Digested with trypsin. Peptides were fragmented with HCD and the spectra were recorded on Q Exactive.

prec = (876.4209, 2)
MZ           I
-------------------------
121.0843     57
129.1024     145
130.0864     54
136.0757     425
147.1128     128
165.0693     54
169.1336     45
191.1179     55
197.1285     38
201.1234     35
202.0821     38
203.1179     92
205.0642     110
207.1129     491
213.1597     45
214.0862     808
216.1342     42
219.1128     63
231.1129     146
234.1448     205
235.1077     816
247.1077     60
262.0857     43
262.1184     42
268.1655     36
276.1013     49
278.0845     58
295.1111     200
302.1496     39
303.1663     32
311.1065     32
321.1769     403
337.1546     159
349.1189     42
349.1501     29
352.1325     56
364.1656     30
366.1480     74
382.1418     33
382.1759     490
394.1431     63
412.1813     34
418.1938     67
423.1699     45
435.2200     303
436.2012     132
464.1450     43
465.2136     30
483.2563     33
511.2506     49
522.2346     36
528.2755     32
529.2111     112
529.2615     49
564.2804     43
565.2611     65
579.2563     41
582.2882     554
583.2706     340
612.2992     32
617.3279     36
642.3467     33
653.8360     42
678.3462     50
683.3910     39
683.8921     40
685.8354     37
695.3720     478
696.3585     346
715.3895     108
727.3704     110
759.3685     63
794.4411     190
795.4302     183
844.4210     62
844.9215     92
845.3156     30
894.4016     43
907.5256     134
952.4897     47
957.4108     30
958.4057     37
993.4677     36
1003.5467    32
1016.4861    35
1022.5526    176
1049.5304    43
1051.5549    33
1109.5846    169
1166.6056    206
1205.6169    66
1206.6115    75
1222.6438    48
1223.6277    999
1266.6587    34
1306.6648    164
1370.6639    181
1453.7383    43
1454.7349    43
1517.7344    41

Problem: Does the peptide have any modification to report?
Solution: Yes. Mods: oxidation on M4 and deamidation on N8.

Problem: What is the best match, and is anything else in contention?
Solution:
* YAFM[+15.9949]GGSN[+0.9840]LVIFNSSK (confidence 99%)

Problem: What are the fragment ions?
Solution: 129.10 y1-H2O | 130.09 y1-NH3 | 136.08 Y immonium | 147.11 y1 | 191.12 internal-AF-CO | 202.08 internal-NS | 205.06 internal-M[+15.9949]G | 207.11 a2 | 213.16 internal-LV | 216.13 y2-H2O | 219.11 internal-AF | 234.14 y2 | 235.11 b2 | 262.09 internal-M[+15.9949]GG | 262.12 internal-FN | 295.11 internal-FM[+15.9949] | 303.17 y3-H2O | 321.18 y3 | 349.12 internal-M[+15.9949]GGS | 349.15 internal-FNS | 352.13 internal-FM[+15.9949]G | 364.17 b3-H2O | 366.15 internal-AFM[+15.9949] | 382.18 b3 | 418.19 y4-NH3 | 423.17 internal-AFM[+15.9949]G | 435.22 y4 | 465.21 b4-CH4SO | 522.23 b5-CH4SO | 529.21 b4 | 564.28 y5-H2O | 565.26 y5-NH3 | 579.26 b6-CH4SO | 582.29 y5 | 653.84 y13-CH4SO²⁺ | 678.35 y6-NH3 | 685.84 y13²⁺ | 695.37 y6 | 727.37 y14-CH4SO²⁺ | 759.37 y14²⁺ | 794.44 y7 | 844.42 p-CH4SO²⁺ | 844.92 p-CH4SO²⁺ iso1 | 845.32 b8 | 894.40 b9-CH4SO | 907.53 y8 | 958.41 b9 | 993.47 b10-CH4SO | 1022.55 y9 | 1109.58 y10 | 1166.61 y11 | 1205.62 y12-H2O | 1206.61 y12-NH3 | 1223.63 y12 | 1306.66 y13-CH4SO | 1370.66 y13 | 1453.74 y14-CH4SO | 1454.73 y14-CH4SO iso1 | 1517.73 y14

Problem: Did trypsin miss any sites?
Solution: Missed cleavages: none.